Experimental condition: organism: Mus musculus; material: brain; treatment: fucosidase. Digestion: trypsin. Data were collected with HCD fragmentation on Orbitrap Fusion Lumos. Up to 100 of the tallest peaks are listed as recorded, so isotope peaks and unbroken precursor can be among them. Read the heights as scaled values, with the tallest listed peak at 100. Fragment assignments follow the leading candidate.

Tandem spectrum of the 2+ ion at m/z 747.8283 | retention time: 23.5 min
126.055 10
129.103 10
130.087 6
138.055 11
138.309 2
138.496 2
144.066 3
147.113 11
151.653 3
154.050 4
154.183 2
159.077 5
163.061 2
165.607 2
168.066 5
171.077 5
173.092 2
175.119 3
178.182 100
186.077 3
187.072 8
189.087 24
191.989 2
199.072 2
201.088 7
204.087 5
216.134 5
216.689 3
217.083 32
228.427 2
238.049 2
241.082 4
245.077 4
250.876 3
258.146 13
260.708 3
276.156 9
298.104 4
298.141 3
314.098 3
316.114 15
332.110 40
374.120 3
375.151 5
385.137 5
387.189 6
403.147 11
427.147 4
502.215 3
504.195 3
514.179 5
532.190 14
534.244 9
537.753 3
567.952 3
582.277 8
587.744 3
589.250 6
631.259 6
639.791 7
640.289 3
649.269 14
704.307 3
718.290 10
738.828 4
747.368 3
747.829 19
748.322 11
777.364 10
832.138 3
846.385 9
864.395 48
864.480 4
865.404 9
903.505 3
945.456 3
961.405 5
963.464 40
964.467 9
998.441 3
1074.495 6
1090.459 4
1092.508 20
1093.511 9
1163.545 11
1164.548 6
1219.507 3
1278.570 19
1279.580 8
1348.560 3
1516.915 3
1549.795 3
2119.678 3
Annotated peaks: 147.11 [y(1)] | 276.16 [y(2)] | 534.24 [y(4)] | 649.27 [y(5)] | 777.36 [y(6)] | 864.40 [y(7)] | 963.46 [y(8)] | 1092.51 [y(9)] | 1163.55 [y(10)] | 582.28 [y(10)²⁺] | 1278.57 [y(11)] | 639.79 [y(11)²⁺] | 704.31 [y(12)²⁺] | 217.08 [b(2)] | 332.11 [b(3)] | 403.15 [b(4)] | 532.19 [b(5)] | 631.26 [b(6)] | 718.29 [b(7)] | 846.39 [b(8)] | 961.41 [b(9)] | 1090.46 [b(10)] | 1219.51 [b(11)] | 129.10 [y(1)-H2O] | 130.09 [y(1)-NH3] | 258.15 [y(2)-H2O] | 387.19 [y(3)-H2O] | 945.46 [y(8)-H2O] | 1074.50 [y(9)-H2O] | 537.75 [y(9)-H2O²⁺] | 199.07 [b(2)-H2O] | 314.10 [b(3)-H2O] | 385.14 [b(4)-H2O] | 514.18 [b(5)-H2O] | 189.09 [a(2)] | 375.15 [a(4)] | 504.20 [a(5)] | 738.83 [parent-H2O²⁺] | 747.83 [parent²⁺] | 159.08 [int DA-CO] | 173.09 [int AE-CO] | 187.07 [int DA] | 201.09 [int AE] | 216.13 [int SK] | 245.08 [int ED] | 298.10 [int EDA-H2O] | 316.11 [int EDA] | 374.12 [int DEE] | 502.22 [int KDEE] | 640.29 [y(11)²⁺ isotope] | 865.40 [y(7) isotope] | 964.47 [y(8) isotope] | 1093.51 [y(9) isotope] | 1164.55 [y(10) isotope] | 1279.58 [y(11) isotope]
Peptide call: SEDAEVSKDEEEK
Reliability: confident, 99%
PTMs: none | Elemental formula: C59H95N15O30 | Error: +3.4 ppm | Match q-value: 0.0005 | Source protein: High mobility group nucleosome-binding domain-containing protein 5 (Hmgn5, Q9JL35) | Position in protein: 167-179